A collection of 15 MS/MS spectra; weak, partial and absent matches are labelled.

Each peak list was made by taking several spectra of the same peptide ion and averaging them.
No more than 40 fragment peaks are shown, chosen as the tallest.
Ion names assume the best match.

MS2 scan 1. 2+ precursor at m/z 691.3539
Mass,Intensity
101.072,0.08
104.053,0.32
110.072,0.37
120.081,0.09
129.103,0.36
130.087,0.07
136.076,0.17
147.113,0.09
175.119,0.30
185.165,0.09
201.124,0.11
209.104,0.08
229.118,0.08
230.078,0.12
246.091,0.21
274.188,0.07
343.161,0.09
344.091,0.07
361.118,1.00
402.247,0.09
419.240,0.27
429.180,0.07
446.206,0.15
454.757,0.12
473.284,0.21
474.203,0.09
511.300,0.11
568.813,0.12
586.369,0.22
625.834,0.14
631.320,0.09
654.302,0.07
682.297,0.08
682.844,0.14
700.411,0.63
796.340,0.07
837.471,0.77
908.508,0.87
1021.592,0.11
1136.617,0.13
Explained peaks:
imm. Q	101.072
imm. M	104.053
imm. H	110.072
y1	175.119
int DI-CO	201.124
int AH	209.104
int DI	229.118
int ND	230.078
b2	246.091
y2	274.188
int NDI	343.161
b3-NH3	344.091
b3	361.118
y3	402.247
y7^2	419.240
a4	446.206
y8^2	454.757
y4	473.284
b4	474.203
y9^2	511.300
y10^2	568.813
y5	586.369
y11^2	625.834
a6	654.302
b6	682.297
prec-NH3^2	682.844
y6	700.411
b7	796.340
y7	837.471
y8	908.508
y9	1021.592
y10	1136.617
Candidate: MNDIAHNLAQVR
Confidence: 99%
Other contenders: nothing close
Formula: C57H96N20O18S
Calculated monoisotopic mass: 1380.6932 Da
Bonds covered: 11 of 11
Protein: Pyridoxal phosphate homeostasis protein (yggS, P67080)
Organism: Escherichia coli

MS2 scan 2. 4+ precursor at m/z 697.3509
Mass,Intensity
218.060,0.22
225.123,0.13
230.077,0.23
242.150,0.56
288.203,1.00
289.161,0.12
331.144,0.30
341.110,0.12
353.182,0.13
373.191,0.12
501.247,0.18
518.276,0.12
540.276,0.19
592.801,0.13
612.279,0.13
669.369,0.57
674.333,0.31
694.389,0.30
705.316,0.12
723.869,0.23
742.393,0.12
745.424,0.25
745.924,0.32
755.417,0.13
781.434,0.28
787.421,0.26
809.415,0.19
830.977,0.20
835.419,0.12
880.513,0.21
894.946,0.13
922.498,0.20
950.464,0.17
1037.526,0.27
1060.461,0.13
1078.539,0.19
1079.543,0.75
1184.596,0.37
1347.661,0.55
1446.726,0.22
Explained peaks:
b2-NH3	225.123
int N[+0.9840]N	230.077
b2	242.150
y2	288.203
b3	373.191
b4	501.247
y9^2	592.801
b5-NH3	612.279
y10^2	674.333
y5	694.389
y11^2	723.869
b6	742.393
y6	809.415
y14^2	894.946
y7	922.498
y15-NH3^2	950.464
y8	1037.526
y17^2	1079.543
y9	1184.596
y10	1347.661
y11	1446.726
Candidate: LQMQQLQQN[+0.9840]NIVYFDLDKYDIR
Confidence: 55%
Other contenders: LQMQQLQQNN[+0.9840]IVYFDLDKYDIR, 40%
The doubt is over which residue is modified.
Protein: Peptidoglycan-associated lipoprotein (pal, P0A912)
Organism: Escherichia coli

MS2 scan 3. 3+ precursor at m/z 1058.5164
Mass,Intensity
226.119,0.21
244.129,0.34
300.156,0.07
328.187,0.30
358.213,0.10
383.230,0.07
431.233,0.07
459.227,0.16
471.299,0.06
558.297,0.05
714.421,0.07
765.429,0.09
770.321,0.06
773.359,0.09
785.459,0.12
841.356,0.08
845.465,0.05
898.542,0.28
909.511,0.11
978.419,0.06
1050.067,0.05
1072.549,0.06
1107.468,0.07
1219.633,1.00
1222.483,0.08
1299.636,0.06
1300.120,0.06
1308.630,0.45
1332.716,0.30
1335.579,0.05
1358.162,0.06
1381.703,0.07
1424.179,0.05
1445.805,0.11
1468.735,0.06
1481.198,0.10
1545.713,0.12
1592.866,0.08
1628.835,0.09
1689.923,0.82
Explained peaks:
b3	328.187
a4	431.233
b4	459.227
b5	558.297
y6	770.321
y13^2	773.359
y7	841.356
y8	978.419
y9	1107.468
y10	1222.483
y22-H2O^2	1299.636
y22-NH3^2	1300.120
y22^2	1308.630
y11	1335.579
y23^2	1358.162
y25^2	1481.198
y13	1545.713
b14	1628.835
Candidate: LVDMVPEELRDIFAPLIDEHAYSDEEK
Confidence: 90%
Other contenders: nothing close
Formula: C141H217N33O48S
Calculated monoisotopic mass: 3172.5274 Da
Bonds covered: 11 of 26
Protein: 5'-deoxynucleotidase YfbR (yfbR, P76491)
Organism: Escherichia coli

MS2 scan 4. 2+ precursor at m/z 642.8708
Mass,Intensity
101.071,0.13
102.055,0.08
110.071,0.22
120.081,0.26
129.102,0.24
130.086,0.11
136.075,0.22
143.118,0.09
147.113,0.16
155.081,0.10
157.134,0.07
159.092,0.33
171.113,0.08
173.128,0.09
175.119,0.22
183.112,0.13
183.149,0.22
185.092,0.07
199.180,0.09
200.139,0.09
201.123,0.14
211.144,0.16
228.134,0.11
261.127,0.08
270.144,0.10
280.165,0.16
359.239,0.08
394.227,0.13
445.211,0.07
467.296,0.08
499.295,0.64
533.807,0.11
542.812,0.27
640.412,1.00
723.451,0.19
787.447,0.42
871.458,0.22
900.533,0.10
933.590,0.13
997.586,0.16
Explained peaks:
a2	173.128
y1	175.119
b2-H2O	183.112
int PI-CO	183.149
int SP	185.092
b2	201.123
int PI	211.144
int IM[+15.9949]	261.127
b3-H2O	270.144
y3	359.239
y7^2	394.227
int SPIM[+15.9949]	445.211
y9-CH4SO^2	467.296
y9^2	499.295
y10-H2O^2	533.807
y10^2	542.812
y6	640.412
y7-CH4SO	723.451
y7	787.447
y8	900.533
y9-CH4SO	933.590
y9	997.586
Candidate: LSSPIM[+15.9949]PAIAIR
Confidence: 99%
Other contenders: nothing close
Formula: C57H101N15O16S
Calculated monoisotopic mass: 1283.7271 Da
Bonds covered: 7 of 11
Protein: Serine acetyltransferase (cysE, P0A9D4)
Organism: Escherichia coli

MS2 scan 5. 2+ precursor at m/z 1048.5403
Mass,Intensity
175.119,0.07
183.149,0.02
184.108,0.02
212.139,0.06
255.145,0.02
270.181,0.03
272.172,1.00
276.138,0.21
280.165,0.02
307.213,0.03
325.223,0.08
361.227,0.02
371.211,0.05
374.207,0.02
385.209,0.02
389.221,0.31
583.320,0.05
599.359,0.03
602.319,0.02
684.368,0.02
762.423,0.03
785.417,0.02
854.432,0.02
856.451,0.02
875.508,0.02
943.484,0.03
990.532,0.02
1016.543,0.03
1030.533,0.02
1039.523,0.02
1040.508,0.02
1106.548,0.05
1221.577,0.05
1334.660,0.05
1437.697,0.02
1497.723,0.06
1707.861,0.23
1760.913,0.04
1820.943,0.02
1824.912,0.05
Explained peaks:
y1	175.119
b2-CH4SO	212.139
y2-NH3	255.145
y2	272.172
b2	276.138
b3-CH4SO	325.223
a3	361.227
b3-H2O	371.211
int PIY	374.207
b3	389.221
y5	583.320
b5	599.359
int PIYLD	602.319
y6	684.368
b6	762.423
y7	785.417
y15^2	854.432
y8	856.451
b7	875.508
y9	943.484
b8	990.532
prec-CH4SO^2	1016.543
y10	1106.548
y11	1221.577
y12	1334.660
y13	1497.723
y15	1707.861
b16-CH4SO	1760.913
y16	1820.943
b16	1824.912
Candidate: M[+15.9949]KLPIYLDYSATTPVDPR
Confidence: 99%
Other contenders: nothing close
Formula: C95H150N22O29S
Calculated monoisotopic mass: 2095.0660 Da
Bonds covered: 13 of 17
Protein: Cysteine desulfurase IscS (iscS, P0A6B7)
Organism: Escherichia coli

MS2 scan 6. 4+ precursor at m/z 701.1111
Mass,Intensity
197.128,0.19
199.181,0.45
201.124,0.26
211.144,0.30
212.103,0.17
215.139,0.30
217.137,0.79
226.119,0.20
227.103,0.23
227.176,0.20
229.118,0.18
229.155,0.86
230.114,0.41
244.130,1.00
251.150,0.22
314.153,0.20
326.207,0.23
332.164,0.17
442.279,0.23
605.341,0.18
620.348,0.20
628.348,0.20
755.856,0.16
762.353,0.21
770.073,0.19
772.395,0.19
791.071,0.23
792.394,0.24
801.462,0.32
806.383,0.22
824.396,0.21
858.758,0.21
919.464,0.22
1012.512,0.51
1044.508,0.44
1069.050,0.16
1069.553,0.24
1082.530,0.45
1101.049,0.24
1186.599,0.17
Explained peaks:
y3^2	212.103
a2	217.137
int SVG-H2O	226.119
int SVG	244.130
b3-H2O	314.153
b3	332.164
y12^2	755.856
y20^3	791.071
y13-CH4SO^2	792.394
y13^2	824.396
y17-CH4SO^2	1012.512
y17^2	1044.508
y18-CH4SO^2	1069.050
y18-CH4SO^2 iso1	1069.553
y18^2	1101.049
Candidate: LMSVGLIAQQLHWVDREPFTGTM[+15.9949]R
Confidence: 90%
Other contenders: nothing close
Formula: C124H197N35O35S2
Calculated monoisotopic mass: 2800.4153 Da
Bonds covered: 7 of 23
Protein: tRNA-specific 2-thiouridylase MnmA (mnmA, P25745)
Organism: Escherichia coli

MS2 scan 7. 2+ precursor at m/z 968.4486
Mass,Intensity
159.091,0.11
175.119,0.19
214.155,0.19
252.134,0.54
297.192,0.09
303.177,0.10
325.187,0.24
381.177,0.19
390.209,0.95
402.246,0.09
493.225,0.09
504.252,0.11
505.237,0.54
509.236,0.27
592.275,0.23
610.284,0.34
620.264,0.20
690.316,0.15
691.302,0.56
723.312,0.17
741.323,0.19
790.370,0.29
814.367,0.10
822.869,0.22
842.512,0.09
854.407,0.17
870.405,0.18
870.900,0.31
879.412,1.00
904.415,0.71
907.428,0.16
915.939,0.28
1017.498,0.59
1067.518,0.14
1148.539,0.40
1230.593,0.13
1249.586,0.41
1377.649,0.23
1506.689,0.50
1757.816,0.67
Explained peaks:
y1	175.119
y3	303.177
y4	390.209
y5	504.252
y7	690.316
Candidate: [+42.0106]-MIQEQTM[+15.9949]LNVADNSGAR
Confidence: 85%
Other contenders: nothing close
Formula: C77H130N24O30S2
Calculated monoisotopic mass: 1934.8826 Da
Bonds covered: 5 of 16
Protein: Large ribosomal subunit protein uL14 (rplN, P0ADY3)
Organism: Escherichia coli

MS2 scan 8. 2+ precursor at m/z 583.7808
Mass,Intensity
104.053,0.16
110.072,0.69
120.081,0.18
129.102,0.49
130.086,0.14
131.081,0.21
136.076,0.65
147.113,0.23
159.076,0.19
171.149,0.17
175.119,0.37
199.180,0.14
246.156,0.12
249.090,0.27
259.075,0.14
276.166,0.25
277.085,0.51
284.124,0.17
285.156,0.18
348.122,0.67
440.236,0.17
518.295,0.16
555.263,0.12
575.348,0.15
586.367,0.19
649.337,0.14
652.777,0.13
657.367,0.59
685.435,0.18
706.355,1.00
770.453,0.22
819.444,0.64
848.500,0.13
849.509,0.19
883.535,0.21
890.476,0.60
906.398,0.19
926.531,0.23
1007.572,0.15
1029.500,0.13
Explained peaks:
imm. M	104.053
y1	175.119
a2	249.090
b2-H2O	259.075
y2	276.166
b2	277.085
b3-CH4SO	284.124
b3	348.122
y4	518.295
y5	649.337
y6	706.355
y7	819.444
y8	890.476
Candidate: M[+15.9949]EALGMIETR
Confidence: 99%
Other contenders: nothing close
Formula: C47H83N13O17S2
Calculated monoisotopic mass: 1165.5471 Da
Bonds covered: 7 of 9
Protein: Bacterial microcompartment shell protein EutM (eutM, P0ABF4)
Organism: Escherichia coli

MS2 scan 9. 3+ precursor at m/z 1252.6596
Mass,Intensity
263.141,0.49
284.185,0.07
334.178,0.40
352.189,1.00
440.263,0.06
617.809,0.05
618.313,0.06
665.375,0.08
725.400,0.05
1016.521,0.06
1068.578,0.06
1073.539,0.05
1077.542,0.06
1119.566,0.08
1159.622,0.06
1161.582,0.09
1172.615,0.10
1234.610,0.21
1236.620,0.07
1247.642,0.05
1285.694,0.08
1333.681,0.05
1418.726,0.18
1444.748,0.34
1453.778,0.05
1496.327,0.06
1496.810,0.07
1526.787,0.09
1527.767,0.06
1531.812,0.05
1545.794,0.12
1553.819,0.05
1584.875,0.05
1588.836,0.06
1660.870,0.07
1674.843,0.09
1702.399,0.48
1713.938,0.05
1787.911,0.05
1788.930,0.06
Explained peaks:
y4	440.263
y11^2	617.809
y11^2 iso1	618.313
y6	665.375
b6	725.400
b8	1016.521
b9	1073.539
y19-H2O^2	1077.542
b10	1172.615
y11	1234.610
b11	1285.694
y13	1444.748
b13-H2O	1453.778
y14	1545.794
b14	1584.875
y15	1674.843
y16	1787.911
y16 iso1	1788.930
Candidate: LVHDFIYQGVLSVLQQQLETPLPLDDEPQPAPR
Confidence: 90%
Other contenders: nothing close
Formula: C171H267N43O52
Calculated monoisotopic mass: 3754.9570 Da
Bonds covered: 13 of 32
Protein: DNA mismatch repair protein MutL (mutL, P23367)
Organism: Escherichia coli

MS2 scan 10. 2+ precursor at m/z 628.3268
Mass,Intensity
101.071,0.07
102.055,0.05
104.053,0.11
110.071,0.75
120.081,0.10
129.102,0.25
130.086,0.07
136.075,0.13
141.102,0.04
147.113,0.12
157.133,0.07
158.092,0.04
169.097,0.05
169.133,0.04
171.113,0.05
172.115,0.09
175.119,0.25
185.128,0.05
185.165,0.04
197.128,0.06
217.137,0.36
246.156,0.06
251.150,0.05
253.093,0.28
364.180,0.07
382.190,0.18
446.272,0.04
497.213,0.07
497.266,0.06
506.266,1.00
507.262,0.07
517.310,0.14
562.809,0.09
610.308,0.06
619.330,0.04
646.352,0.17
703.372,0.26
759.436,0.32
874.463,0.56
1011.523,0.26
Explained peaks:
imm. E	102.055
imm. M	104.053
imm. H	110.071
y1-NH3	158.092
int GI	171.113
y1	175.119
a2	217.137
int IH	251.150
int HD	253.093
b3-H2O	364.180
b3	382.190
y4	446.272
b4	497.213
y9^2	506.266
y5	517.310
y10^2	562.809
y6	646.352
y7	759.436
y8	874.463
y9	1011.523
Candidate: MIHDLEATGIR
Confidence: 99%
Other contenders: nothing close
Formula: C53H90N16O17S
Calculated monoisotopic mass: 1254.6391 Da
Bonds covered: 8 of 10
Protein: Ribosomal RNA large subunit methyltransferase J (rlmJ, P37634)
Organism: Escherichia coli

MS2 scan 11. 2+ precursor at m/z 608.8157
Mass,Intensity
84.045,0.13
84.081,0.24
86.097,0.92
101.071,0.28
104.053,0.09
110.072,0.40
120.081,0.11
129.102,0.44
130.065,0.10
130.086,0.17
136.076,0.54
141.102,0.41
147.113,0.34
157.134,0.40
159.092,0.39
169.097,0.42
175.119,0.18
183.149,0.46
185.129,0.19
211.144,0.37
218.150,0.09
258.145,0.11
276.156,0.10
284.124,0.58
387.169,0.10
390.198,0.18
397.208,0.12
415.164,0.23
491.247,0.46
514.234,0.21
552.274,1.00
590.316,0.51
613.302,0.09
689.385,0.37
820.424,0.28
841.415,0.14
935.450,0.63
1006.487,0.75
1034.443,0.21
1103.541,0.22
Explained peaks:
imm. E-H2O	84.045
imm. K-NH3	84.081
imm. L/I	86.097
imm. M	104.053
y1-H2O	129.102
y1-NH3	130.086
int PA-CO	141.102
y1	147.113
int PA	169.097
a2	183.149
b2	211.144
y2-H2O	258.145
y2	276.156
int PAD	284.124
y3	390.198
b4	397.208
int PADM	415.164
y4	491.247
int PADMV	514.234
y10^2	552.274
y5	590.316
int PADMVV	613.302
y6	689.385
y7	820.424
y8	935.450
y9	1006.487
y10	1103.541
Candidate: LPADMVVTNEK
Confidence: 99%
Other contenders: nothing close
Formula: C52H89N13O18S
Calculated monoisotopic mass: 1215.6169 Da
Bonds covered: 10 of 10
Protein: Periplasmic nitrate reductase (napA, P33937)
Organism: Escherichia coli

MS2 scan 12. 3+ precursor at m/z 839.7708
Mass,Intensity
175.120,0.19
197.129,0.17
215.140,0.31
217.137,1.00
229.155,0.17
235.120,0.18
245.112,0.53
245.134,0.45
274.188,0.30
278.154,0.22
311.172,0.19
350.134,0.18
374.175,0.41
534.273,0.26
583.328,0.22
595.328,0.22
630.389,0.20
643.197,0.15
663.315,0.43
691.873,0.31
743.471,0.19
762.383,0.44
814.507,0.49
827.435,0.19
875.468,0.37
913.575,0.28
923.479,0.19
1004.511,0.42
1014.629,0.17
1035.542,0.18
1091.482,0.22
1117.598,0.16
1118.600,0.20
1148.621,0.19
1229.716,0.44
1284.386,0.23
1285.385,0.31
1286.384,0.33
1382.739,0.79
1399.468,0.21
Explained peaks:
a2	217.137
b2	245.134
y2	278.154
int YEG	350.134
b3	374.175
y12^2	691.873
y9	1035.542
y10	1148.621
y12	1382.739
Candidate: MLELSVYEGIPHLLTEVVTDMK
Confidence: 90%
Other contenders: nothing close
Formula: C113H185N25O35S2
Calculated monoisotopic mass: 2516.2906 Da
Bonds covered: 6 of 21
Protein: DNA translocase FtsK (ftsK, P46889)
Organism: Escherichia coli

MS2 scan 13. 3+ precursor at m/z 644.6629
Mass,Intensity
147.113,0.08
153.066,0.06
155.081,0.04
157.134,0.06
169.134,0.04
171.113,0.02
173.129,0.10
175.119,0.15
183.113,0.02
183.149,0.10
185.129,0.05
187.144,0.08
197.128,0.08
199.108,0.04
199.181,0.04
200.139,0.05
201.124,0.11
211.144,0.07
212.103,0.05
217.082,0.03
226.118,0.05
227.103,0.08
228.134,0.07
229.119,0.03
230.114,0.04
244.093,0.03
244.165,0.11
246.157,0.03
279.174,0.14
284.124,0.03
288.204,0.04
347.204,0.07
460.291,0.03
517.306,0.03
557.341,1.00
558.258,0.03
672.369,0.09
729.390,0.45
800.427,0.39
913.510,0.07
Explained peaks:
int LA-CO	157.134
a2	173.129
y1	175.119
b2-H2O	183.113
int PI-CO	183.149
int LA	185.129
int PE-CO	199.108
b2	201.124
int PI	211.144
int PE	227.103
int AGD	244.093
y2	246.157
y5^2	279.174
y3	347.204
y4	460.291
y5	557.341
y6	672.369
y7	729.390
y8	800.427
y9	913.510
Candidate: LSPEM[+15.9949]VSASTLAGDPITAR
Confidence: 99%
Other contenders: nothing close
Formula: C81H138N22O30S
Calculated monoisotopic mass: 1930.9670 Da
Bonds covered: 10 of 18
Protein: Phosphoglucomutase (pgm, P36938)
Organism: Escherichia coli

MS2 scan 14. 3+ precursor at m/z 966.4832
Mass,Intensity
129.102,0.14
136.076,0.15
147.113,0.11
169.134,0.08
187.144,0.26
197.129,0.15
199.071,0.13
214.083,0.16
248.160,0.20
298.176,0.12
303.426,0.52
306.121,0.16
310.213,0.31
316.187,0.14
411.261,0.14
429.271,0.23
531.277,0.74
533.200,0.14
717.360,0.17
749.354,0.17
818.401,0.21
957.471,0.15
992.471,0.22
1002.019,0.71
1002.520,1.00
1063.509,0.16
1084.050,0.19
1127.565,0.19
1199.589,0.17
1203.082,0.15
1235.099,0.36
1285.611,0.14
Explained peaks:
y1-H2O	129.102
y1	147.113
a2	187.144
b2-H2O	197.129
y2	248.160
int TIT-H2O	298.176
b3-H2O	310.213
int TIT	316.187
b4-H2O	411.261
b4	429.271
y5	531.277
y6	717.360
y7	818.401
y22-CH4SO^2	1203.082
y22^2	1235.099
y23^2	1285.611
Candidate: LTITPETINHALQSQDM[+15.9949]VATWPADTK
Confidence: 90%
Other contenders: nothing close
Formula: C126H201N33O43S
Calculated monoisotopic mass: 2896.4277 Da
Bonds covered: 7 of 25
Protein: Protein YhjJ (yhjJ, P37648)
Organism: Escherichia coli

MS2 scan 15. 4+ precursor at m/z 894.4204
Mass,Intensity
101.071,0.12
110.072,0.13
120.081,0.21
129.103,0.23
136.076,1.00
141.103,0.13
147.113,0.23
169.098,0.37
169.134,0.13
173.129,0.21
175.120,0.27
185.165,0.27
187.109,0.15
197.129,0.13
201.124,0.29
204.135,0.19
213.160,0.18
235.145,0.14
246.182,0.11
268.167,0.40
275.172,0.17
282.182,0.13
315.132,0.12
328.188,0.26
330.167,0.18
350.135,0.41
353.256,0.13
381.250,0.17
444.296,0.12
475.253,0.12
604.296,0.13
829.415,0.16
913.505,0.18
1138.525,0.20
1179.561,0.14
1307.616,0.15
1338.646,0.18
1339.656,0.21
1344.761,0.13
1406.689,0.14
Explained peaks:
imm. Q	101.071
imm. H	110.072
y1-H2O	129.103
y1	147.113
a2	185.165
b2	213.160
y2	246.182
int AQD	315.132
b3	328.188
int VTE	330.167
y5	475.253
y6	604.296
y9	913.505
Candidate: LVDVAQDLVVTEDDC[+57.0215]GTHEGIM[+15.9949]M[+15.9949]TPVIEGGDVK
Confidence: 60%
Other contenders: nothing close

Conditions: In terms of species, the sample is from Escherichia coli. Tandem mass spectra were obtained by HCD.